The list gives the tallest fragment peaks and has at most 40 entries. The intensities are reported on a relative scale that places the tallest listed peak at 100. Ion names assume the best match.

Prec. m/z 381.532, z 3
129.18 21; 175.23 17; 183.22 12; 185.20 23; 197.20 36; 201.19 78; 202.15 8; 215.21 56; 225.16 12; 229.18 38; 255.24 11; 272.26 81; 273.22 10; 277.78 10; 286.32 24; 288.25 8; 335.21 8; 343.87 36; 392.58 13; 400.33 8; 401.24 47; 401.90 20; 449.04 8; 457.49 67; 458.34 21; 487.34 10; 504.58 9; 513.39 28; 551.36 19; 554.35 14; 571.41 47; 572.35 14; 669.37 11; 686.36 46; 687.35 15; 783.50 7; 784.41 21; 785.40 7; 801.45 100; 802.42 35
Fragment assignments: 175.23 -> y1; 201.19 -> a2; 229.18 -> b2; 255.24 -> y2-NH3; 272.26 -> y2; 286.32 -> y5²⁺; 343.87 -> y6²⁺ or b6²⁺; 400.33 -> y3; 401.24 -> y7²⁺; 449.04 -> y8-H2O²⁺; 457.49 -> y4; 458.34 -> y4 M+1; 513.39 -> y9-H2O²⁺; 554.35 -> b5-H2O or y5-NH3; 571.41 -> y5; 669.37 -> y6-NH3 or b6-NH3; 686.36 -> b6 or y6; 783.50 -> y7-H2O; 784.41 -> y7-NH3; 785.40 -> y7-NH3 M+1; 801.45 -> y7; 802.42 -> y7 M+1
Peptide: VEIDDNGKPR (very high, 99%)
Modified residues: none; Elemental formula: C47H79N15O18; Protein's organism: Ruminiclostridium cellulolyticum; Order taken from the database: V1-E2

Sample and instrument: Sample details: organism: Ruminiclostridium cellulolyticum + Desulfovibrio vulgaris + Methanospirillum hungatei + Methanosaeta concilii; strain: H10 + Hildenborough + JF-1 + GP6; material: cells (quad-culture cell pellet); medium: modified VM medium with 10 g/L cellulose. The digestion used trypsin. Instrument = LTQ Orbitrap Elite; fragmentation = HCD. Expect fragment mass errors of up to 0.5 m/z.